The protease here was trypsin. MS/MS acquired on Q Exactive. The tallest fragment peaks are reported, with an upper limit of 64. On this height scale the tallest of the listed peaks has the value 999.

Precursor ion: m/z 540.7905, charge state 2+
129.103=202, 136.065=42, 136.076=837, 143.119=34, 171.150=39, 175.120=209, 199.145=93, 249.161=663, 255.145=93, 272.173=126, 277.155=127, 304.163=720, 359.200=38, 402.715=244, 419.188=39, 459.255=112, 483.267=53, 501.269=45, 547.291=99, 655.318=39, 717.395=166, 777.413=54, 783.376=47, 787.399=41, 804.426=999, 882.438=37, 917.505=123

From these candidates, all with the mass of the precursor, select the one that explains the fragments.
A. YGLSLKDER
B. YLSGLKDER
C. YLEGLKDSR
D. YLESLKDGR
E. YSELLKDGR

B
Count the b and y ions that match: 7 for A, 12 for B, 6 for C, 6 for D and 3 for E.

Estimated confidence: secure
Ions assigned:
imm. Y: 136.08
y1: 175.12
a2: 249.16
b2: 277.16
y2: 304.16
y6^2: 359.20
y7^2: 402.72
y3: 419.19
y8^2: 459.26
y4: 547.29
y6: 717.40
b7: 777.41
y7-NH3: 787.40
y7: 804.43
y8: 917.51